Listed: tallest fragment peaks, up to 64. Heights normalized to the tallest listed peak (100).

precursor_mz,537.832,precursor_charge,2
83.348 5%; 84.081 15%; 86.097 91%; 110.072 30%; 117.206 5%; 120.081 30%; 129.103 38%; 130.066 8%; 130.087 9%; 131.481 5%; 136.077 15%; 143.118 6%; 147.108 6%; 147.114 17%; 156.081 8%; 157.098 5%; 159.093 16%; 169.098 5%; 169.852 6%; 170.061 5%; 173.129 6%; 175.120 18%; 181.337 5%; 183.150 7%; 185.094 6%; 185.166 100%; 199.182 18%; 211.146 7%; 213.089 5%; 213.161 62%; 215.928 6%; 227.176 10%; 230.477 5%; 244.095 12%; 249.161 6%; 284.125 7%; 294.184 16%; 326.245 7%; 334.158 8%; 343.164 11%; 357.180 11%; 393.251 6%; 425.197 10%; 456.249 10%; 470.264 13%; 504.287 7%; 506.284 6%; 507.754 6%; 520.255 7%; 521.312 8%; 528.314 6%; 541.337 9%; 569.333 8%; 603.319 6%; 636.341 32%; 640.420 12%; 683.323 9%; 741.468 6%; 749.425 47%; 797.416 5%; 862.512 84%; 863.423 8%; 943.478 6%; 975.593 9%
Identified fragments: 84.081 -> immonium K-NH3 | 86.097 -> immonium L/I | 120.081 -> immonium F | 129.103 -> y1-H2O | 130.087 -> y1-NH3 | 147.114 -> y1 | 185.166 -> a2 | 199.182 -> internal LL-CO | 213.161 -> b2 | 227.176 -> internal LL | 244.095 -> internal DQ | 294.184 -> y2 | 326.245 -> b3 | 343.164 -> internal DQV | 357.180 -> internal IDQ | 393.251 -> y3 | 456.249 -> internal IDQV | 470.264 -> internal LIDQ | 504.287 -> y4-NH3 | 521.312 -> y4 | 636.341 -> y5 | 749.425 -> y6 | 862.512 -> y7 | 975.593 -> y8
Proposed peptide: VLLIDQVFK (confidence 0.99)
Molecular formula: C52H87N11O13
Calculated monoisotopic mass: 1073.6485 Da
Matched intensity: 68%

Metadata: Sample species: Prevotella intermedia ATCC 25611 = DSM 20706. Conditions of this sample: strain: ATCC 25611; medium: brain-heart infusion and tryptic soy broth with hemin, vitamin K and cysteine; time: 24 h growth. Digestion: trypsin. Instrument of acquisition: Orbitrap Fusion Lumos.